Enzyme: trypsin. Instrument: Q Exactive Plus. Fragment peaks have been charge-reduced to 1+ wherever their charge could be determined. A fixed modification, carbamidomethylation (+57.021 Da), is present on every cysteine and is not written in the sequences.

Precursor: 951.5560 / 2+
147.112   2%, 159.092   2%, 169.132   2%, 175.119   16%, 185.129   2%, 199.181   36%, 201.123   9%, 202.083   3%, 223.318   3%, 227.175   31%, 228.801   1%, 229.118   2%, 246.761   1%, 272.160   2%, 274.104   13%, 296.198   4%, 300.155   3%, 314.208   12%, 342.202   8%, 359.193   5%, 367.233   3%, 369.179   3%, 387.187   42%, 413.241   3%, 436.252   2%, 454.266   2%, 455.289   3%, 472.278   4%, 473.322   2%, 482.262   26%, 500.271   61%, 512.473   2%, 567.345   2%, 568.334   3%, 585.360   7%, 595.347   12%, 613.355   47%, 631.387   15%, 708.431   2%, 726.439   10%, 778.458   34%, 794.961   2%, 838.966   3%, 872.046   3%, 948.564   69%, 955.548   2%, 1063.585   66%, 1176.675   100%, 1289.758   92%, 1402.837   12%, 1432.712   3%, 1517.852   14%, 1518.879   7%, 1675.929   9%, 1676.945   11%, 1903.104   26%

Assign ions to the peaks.
- 175.12: y1 +R
- 473.32: y4 +GIK
- 631.39: y6 +GT
- 778.46: y7 +F
- 948.56: y9 +GI
- 1063.59: y10 +D
- 1176.68: y11 +L
- 1289.76: y12 +I
- 1402.84: y13 +I
- 1517.85: y14 +D
- 794.96: y15++ +A
- 1675.93: y16 +S
- 227.18: b2 +IL
- 314.21: b3 +S
- 500.27: b5 +AD
- 613.36: b6 +I
- 726.44: b7 +I
- 296.20: b3-H2O
- 367.23: b4-H2O
- 482.26: b5-H2O
- 595.35: b6-H2O
- 708.43: b7-H2O
- 199.18: a2
- 472.28: a5
- 585.36: a6
- 201.12: internal-LS
- 229.12: internal-DI
- 272.16: internal-LSA
- 274.10: internal-SAD
- 300.16: internal-ADI
- 342.20: internal-DII
- 387.19: internal-LSAD
- 413.24: internal-ADII
- 455.29: internal-DIIL
- 1676.95: y16 13C

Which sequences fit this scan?
1. ILSADIILDGIFGTGIKR (0.99)

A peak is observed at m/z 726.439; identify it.
m/z 726.439 = b7; the first 7 residues (ILSADII), charge 1+.